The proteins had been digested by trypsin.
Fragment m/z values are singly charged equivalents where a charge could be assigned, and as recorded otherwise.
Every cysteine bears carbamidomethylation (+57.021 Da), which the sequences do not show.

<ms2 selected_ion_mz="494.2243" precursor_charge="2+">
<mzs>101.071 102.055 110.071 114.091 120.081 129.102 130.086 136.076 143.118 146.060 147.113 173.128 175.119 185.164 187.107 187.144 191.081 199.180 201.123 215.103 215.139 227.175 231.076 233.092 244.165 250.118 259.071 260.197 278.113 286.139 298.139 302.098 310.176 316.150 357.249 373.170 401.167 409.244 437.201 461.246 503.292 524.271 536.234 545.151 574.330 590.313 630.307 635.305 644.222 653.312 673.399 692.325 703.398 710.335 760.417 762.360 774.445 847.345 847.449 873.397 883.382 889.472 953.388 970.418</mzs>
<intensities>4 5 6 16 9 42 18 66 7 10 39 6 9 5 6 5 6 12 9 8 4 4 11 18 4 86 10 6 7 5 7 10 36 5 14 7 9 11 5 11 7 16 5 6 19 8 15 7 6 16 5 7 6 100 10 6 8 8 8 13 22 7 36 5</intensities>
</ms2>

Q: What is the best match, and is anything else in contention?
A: NYGEDVYK, 0.99

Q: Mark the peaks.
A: 147.113 = y1, 310.176 = y2, 409.244 = y3, 524.271 = y4, 653.312 = y5, 710.335 = y6, 873.397 = y7, 437.201 = y7^2+, 278.113 = b2, 129.102 = y1-H2O, 130.086 = y1-NH3, 635.305 = y5-H2O, 692.325 = y6-H2O, 250.118 = a2, 187.107 = internal DV-CO, 215.103 = internal DV, 302.098 = internal GED, 401.167 = internal GEDV, 102.055 = immonium E, 136.076 = immonium Y

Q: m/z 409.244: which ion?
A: m/z: 409.244 | Ion: y3 | Description: the last 3 residues (VYK), charge 1+

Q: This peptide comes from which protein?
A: Golgin candidate 4 (LOC104245224, A0A1U7YJV3, Nicotiana sylvestris), residues 583 to 590.